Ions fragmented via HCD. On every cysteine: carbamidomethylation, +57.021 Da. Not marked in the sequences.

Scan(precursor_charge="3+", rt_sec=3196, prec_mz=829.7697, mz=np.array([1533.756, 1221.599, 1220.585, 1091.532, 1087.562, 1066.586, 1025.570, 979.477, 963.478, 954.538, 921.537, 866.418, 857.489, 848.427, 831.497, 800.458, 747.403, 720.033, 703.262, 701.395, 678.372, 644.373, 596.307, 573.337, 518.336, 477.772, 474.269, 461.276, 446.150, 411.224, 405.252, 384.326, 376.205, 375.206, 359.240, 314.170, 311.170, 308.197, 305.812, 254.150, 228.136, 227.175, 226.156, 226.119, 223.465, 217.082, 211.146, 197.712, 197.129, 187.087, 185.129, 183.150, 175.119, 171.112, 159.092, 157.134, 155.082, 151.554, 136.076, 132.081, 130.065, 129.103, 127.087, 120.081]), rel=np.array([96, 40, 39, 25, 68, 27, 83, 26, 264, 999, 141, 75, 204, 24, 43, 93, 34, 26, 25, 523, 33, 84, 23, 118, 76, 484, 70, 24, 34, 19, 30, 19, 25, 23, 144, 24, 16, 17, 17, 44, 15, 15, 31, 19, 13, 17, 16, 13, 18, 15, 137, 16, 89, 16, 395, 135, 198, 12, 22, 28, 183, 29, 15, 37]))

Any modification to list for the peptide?
The answer is no.

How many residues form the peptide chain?
The peptide is 25 residues long.

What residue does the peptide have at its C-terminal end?
It is arginine (R).

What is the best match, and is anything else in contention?
ALEPPPLLGGDTDWAPGVGAVDLAR, 99%

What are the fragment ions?
127.087	int PG-CO
155.082	int PG
157.134	a2
159.092	imm. W
171.112	int LG
175.119	y1
183.150	int PL-CO
185.129	b2
211.146	int PL
217.082	int DT
226.119	int APG
227.175	int LL
228.136	int LGG
254.150	int PGV
308.197	int PPL
311.170	int PGVG
314.170	b3
359.240	y3
405.252	int PPPL
411.224	b4
474.269	y4
477.772	y10 2+
518.336	int PPPLL
573.337	y5
644.373	y6
701.395	y7
800.458	y8
831.497	b8
857.489	y9
954.538	y10
1025.570	y11
1087.562	y22 2+
1533.756	b15

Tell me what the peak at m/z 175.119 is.
m/z 175.119: y1, the last residue (R), charge 1+.